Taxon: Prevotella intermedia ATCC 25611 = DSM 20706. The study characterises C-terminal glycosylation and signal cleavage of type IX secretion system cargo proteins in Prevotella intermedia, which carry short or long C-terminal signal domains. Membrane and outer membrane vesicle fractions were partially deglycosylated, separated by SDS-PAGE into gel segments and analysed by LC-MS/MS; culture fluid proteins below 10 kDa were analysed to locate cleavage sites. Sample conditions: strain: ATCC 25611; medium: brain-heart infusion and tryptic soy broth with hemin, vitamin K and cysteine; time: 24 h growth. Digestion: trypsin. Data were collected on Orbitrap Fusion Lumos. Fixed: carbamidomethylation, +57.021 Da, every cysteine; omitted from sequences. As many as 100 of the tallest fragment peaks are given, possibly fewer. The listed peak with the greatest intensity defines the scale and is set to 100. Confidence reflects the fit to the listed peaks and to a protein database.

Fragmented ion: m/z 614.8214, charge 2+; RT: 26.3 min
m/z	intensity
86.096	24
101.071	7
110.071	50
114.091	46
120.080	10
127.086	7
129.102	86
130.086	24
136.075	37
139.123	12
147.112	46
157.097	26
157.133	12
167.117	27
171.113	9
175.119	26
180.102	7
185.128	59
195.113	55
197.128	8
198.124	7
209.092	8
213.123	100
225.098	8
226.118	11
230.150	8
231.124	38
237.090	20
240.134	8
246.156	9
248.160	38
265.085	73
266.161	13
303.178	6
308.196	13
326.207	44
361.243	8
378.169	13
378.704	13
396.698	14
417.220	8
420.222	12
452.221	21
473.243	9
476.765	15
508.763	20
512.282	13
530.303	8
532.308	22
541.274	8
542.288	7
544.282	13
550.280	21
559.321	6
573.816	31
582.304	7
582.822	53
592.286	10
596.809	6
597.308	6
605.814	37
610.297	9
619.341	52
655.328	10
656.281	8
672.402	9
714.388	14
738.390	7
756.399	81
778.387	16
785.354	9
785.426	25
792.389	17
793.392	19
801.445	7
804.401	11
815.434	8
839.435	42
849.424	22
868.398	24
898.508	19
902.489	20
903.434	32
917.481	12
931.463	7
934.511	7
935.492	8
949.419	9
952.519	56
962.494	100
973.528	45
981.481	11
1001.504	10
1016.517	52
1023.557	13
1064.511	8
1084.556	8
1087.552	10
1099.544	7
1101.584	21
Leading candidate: (ac)-VALM(ox)HSGNLTK
Probability: 90%
Other possibilities: none
Mods: acetylation on the N-terminus and oxidation on M4
Chemical formula: C52H89N15O17S
Theoretical neutral mass: 1227.6282 Da
Intensity explained: 58%
Bond coverage: 9 of 10
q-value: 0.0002
Order not shown by the fragments: G7-N8
Peaks accounted for: 86.096: Imm-L/I | 110.071: Imm-H | 114.091: a1 | 129.102: y1-H2O | 130.086: y1-NH3 | 147.112: y1 | 185.128: a2 | 195.113: b2-H2O | 213.123: b2 | 225.098: internal HS | 230.150: y2-H2O | 248.160: y2 | 308.196: b3-H2O | 326.207: b3 | 361.243: y3 | 378.704: y7^2 | 420.222: y8-CH4SO^2 | 452.221: y8^2 | 473.243: b4 | 476.765: y9-CH4SO^2 | 508.763: y9^2 | 512.282: y10-CH4SO^2 | 532.308: y5 | 544.282: y10^2 | 582.304: a5 | 582.822: prec-CH4SO^2 | 592.286: b5-H2O | 605.814: prec-H2O^2 | 610.297: b5 | 619.341: y6 | 738.390: y7-H2O | 756.399: y7 | 804.401: b8-CH4SO | 839.435: y8-CH4SO | 868.398: b8 | 903.434: y8 | 917.481: b9-CH4SO | 952.519: y9-CH4SO | 981.481: b9 | 1016.517: y9 | 1023.557: y10-CH4SO | 1064.511: b10-H2O | 1087.552: y10